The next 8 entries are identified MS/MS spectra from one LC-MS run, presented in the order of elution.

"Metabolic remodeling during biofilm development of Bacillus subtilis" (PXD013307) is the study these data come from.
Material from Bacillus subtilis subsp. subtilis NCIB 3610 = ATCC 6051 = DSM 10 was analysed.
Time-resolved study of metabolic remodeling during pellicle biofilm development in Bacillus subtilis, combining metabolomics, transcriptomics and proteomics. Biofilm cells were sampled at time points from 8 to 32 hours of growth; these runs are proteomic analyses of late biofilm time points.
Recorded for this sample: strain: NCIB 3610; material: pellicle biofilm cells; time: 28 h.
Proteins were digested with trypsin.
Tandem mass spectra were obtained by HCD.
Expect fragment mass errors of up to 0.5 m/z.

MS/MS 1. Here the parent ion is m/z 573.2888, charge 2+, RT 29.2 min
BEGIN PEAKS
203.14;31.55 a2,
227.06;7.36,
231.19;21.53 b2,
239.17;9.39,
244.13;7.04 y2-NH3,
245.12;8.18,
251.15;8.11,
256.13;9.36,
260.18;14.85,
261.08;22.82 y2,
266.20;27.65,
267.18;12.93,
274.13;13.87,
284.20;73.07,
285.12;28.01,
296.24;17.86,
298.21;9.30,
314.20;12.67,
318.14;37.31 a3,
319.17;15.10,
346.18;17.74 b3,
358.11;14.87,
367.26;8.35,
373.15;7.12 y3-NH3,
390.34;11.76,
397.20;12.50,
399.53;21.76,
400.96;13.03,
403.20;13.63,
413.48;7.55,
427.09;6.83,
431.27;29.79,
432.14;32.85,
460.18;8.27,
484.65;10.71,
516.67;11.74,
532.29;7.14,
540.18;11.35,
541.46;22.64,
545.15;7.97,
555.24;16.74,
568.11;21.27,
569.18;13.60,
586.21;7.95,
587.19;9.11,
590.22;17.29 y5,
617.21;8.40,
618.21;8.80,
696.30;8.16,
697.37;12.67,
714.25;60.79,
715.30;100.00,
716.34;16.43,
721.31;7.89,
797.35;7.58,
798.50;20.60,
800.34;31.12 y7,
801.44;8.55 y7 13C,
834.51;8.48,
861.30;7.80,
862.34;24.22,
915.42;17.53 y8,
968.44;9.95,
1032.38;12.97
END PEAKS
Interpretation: TEDPISLENK
P(correct): 99%
Error: +1.6 ppm
Explained intensity: 20%
Observed mass: 1144.563 Da

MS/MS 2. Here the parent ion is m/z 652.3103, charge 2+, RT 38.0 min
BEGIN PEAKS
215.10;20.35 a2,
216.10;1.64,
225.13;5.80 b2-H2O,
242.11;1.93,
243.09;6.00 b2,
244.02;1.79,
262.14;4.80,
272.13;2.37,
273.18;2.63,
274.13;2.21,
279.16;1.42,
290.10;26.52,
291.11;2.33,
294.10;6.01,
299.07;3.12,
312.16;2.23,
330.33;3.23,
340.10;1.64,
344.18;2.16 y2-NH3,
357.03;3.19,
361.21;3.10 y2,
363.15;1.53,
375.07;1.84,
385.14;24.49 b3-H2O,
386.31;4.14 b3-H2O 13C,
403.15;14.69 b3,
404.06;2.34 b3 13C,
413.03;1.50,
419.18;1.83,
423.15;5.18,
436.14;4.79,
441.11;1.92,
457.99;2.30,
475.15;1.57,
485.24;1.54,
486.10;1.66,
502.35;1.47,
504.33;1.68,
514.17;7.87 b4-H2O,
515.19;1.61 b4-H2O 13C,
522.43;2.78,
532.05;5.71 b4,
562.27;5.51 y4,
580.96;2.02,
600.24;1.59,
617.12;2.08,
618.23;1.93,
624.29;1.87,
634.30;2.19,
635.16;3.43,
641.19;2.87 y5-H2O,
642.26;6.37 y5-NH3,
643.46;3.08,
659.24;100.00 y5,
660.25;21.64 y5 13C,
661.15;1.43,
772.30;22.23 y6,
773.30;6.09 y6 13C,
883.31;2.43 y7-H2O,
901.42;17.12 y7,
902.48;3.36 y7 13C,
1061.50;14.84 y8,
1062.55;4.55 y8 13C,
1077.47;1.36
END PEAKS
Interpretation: ELC(+57.02)ELPSNWR
P(correct): 99%
Error: +2.6 ppm
Explained intensity: 72%
Observed mass: 1302.606 Da

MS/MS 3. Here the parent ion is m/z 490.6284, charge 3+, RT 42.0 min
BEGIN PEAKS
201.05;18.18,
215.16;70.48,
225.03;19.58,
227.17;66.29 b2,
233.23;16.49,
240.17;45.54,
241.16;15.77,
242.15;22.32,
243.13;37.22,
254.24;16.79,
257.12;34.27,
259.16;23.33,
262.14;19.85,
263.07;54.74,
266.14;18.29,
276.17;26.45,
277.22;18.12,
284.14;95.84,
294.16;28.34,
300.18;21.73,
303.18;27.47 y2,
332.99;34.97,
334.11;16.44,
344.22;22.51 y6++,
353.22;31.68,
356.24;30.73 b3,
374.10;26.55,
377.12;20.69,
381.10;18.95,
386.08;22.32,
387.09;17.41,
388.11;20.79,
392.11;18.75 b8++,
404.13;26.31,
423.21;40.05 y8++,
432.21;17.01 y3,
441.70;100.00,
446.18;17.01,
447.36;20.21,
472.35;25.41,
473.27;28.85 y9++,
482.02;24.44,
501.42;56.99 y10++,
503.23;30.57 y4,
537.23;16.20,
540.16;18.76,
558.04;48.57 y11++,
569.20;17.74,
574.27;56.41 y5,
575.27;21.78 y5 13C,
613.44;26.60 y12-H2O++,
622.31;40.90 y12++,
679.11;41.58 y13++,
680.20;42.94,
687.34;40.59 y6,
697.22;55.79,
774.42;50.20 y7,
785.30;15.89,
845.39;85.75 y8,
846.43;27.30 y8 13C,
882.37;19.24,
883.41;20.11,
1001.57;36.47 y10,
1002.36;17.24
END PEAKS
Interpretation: LLEIGVASLAAEKR
P(correct): 99%
Error: +1.4 ppm
Explained intensity: 39%
Observed mass: 1468.863 Da

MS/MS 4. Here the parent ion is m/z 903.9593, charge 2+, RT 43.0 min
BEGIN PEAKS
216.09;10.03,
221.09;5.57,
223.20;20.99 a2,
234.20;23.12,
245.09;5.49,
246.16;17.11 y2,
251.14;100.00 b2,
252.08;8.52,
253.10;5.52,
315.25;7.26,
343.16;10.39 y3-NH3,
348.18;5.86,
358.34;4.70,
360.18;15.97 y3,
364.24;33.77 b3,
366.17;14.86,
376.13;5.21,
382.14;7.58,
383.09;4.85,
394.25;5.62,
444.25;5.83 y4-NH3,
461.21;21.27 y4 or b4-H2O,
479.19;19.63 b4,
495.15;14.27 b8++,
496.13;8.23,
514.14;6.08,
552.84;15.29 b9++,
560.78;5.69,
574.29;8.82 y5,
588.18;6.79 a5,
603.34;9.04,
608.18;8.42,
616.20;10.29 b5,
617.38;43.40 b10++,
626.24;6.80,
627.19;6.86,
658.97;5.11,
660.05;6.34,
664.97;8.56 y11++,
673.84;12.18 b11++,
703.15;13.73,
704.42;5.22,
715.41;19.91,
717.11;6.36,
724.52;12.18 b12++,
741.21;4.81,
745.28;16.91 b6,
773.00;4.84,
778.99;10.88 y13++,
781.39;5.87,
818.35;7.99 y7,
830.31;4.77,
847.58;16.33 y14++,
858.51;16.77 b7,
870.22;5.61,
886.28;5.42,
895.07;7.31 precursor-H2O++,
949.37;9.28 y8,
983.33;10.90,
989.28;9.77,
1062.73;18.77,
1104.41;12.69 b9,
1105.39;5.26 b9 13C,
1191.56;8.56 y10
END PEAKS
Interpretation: LHIDHELMDELTNVK
P(correct): 99%
Error: +3.2 ppm
Explained intensity: 63%
Observed mass: 1805.904 Da

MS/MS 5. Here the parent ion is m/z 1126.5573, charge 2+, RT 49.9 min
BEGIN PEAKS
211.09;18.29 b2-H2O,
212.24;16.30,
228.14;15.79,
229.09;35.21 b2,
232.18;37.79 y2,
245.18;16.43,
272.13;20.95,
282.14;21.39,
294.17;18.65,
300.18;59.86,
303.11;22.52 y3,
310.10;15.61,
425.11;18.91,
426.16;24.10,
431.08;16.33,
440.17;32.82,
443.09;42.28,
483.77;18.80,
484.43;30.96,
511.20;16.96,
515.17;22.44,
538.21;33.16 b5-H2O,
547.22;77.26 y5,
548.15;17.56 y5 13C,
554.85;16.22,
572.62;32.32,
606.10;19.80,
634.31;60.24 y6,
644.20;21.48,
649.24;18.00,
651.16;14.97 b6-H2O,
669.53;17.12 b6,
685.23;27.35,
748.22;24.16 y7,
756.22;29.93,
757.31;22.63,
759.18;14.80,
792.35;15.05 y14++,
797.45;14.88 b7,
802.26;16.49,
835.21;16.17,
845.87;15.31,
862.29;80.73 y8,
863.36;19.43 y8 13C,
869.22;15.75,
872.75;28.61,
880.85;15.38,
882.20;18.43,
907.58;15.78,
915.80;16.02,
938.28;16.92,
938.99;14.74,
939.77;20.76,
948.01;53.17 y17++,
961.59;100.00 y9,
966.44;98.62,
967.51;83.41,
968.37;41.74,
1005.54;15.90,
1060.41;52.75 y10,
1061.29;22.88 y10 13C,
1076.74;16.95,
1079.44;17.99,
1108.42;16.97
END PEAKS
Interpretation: IDEPTLQM(+15.99)TFVVNNSPFAGR
P(correct): 99%
Error: +2.5 ppm
Explained intensity: 39%
Observed mass: 2251.100 Da

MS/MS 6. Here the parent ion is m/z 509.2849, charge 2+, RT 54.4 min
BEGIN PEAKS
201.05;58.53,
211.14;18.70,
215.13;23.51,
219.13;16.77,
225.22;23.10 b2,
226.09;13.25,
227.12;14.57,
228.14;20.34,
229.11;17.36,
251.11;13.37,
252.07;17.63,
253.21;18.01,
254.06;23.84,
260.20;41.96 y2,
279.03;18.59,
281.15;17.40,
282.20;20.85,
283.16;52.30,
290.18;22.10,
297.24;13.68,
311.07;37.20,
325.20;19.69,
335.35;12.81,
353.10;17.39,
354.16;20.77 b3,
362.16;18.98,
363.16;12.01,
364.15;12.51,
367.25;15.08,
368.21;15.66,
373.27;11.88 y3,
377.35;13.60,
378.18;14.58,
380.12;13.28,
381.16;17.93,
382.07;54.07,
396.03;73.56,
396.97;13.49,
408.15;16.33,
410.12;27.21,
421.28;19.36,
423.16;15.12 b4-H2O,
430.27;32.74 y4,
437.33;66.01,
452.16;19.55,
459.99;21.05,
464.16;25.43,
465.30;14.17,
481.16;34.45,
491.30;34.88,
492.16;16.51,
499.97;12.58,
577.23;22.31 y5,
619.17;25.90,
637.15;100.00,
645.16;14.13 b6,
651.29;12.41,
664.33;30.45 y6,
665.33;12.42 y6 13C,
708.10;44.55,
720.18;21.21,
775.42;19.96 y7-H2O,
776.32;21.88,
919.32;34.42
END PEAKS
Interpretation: (-17.03)-QLESFGIIK
P(correct): 90%
Error: +1.0 ppm
Explained intensity: 16%
Observed mass: 1016.555 Da

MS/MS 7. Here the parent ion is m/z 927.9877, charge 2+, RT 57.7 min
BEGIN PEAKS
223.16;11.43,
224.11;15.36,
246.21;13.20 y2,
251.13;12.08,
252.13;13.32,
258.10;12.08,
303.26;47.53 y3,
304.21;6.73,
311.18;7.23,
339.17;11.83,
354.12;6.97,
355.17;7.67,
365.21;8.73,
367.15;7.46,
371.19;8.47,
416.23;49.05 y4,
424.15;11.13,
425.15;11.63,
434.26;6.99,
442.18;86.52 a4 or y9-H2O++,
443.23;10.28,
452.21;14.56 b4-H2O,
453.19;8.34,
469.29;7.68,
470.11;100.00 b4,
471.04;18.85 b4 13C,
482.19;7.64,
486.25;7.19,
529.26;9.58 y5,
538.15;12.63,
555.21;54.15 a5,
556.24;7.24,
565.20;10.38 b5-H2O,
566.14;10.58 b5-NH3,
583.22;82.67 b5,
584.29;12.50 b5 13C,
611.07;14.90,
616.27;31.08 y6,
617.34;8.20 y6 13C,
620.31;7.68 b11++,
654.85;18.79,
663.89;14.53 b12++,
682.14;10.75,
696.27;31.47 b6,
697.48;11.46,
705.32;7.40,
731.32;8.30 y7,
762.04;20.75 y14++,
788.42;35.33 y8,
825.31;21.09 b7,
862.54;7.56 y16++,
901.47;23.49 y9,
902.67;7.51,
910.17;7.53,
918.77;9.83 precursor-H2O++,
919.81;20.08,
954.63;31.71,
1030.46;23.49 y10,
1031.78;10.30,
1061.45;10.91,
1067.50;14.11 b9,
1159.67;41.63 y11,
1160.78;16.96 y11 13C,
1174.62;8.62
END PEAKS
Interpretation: MSNHILEELGDSILGVK
P(correct): 99%
Error: +2.8 ppm
Explained intensity: 68%
Observed mass: 1853.961 Da

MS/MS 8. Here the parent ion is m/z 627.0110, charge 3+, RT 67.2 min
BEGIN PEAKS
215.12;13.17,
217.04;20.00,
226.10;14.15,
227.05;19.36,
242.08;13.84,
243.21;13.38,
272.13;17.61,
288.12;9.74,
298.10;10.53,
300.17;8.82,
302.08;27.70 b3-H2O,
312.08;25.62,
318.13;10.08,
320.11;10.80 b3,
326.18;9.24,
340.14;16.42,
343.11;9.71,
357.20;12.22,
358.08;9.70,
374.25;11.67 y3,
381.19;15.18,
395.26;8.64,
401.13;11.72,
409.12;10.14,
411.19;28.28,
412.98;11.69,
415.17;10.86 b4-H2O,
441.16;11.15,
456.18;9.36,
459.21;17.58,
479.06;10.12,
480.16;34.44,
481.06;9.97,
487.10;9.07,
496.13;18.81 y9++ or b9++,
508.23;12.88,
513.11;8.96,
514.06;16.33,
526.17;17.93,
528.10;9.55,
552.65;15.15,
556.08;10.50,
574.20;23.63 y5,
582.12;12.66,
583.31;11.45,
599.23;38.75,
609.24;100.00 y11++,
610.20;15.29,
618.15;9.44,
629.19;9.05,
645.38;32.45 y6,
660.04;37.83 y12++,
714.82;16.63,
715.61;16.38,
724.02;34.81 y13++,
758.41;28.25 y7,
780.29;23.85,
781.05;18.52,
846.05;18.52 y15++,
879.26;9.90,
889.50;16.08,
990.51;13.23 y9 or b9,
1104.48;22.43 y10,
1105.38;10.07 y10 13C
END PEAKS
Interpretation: TSMLQTINTMLASIAKR
P(correct): 99%
Error: +2.4 ppm
Explained intensity: 36%
Observed mass: 1878.011 Da